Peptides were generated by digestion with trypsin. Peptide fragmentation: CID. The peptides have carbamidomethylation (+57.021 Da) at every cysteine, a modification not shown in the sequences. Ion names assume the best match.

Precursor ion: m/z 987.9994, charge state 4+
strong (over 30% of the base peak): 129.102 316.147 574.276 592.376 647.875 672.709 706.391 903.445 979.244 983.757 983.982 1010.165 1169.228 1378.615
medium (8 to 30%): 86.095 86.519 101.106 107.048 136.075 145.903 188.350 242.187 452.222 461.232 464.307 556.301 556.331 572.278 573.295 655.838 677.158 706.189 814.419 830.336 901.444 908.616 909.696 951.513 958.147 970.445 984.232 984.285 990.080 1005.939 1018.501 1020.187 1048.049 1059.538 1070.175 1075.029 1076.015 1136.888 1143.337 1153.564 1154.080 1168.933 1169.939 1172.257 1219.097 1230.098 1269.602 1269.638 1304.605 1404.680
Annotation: no ion series assigned
Candidates, best first: no peptide assigned
Precursor neutral mass: 3947.968 Da